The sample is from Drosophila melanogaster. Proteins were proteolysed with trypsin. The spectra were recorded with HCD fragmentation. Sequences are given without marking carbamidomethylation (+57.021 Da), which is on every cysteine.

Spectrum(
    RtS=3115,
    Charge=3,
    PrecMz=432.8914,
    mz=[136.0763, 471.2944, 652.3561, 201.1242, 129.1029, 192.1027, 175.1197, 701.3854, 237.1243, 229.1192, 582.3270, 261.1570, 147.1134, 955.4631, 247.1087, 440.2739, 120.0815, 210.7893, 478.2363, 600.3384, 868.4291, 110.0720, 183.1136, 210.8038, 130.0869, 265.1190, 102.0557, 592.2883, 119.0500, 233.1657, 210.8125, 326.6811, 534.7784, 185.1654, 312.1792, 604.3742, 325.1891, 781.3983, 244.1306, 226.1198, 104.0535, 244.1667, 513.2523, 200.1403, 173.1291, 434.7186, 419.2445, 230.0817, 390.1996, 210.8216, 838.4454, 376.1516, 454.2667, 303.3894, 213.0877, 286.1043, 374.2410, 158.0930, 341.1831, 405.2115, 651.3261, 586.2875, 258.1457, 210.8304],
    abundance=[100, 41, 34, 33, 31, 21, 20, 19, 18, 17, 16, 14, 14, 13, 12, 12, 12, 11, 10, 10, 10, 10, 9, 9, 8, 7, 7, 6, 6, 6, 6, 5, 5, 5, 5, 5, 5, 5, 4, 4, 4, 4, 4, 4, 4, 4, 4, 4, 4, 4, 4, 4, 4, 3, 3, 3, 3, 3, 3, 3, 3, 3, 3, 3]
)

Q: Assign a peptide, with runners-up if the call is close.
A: IDLSSEPDKHR (almost certain, 99%)

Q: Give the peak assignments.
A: 652.3561 is y5; 201.1242 is a2; 175.1197 is y1; 229.1192 is b2; 955.4631 is y8; 440.2739 is y3; 478.2363 is y8++; 868.4291 is y7; 110.0720 is immonium H; 102.0557 is immonium E; 592.2883 is y10++; 326.6811 is y5++; 534.7784 is y9++; 312.1792 is y2; 781.3983 is y6; 434.7186 is y7++; 158.0930 is y1-NH3; 341.1831 is internal PDK
Probable second peptide in the scan: YTEPLNK, charge 2, m/z 432.73; its peaks: 147.1134 is y1; 261.1570 is y2; 265.1190 is b2; 374.2410 is y3; 471.2944 is y4; 600.3384 is y5; 701.3854 is y6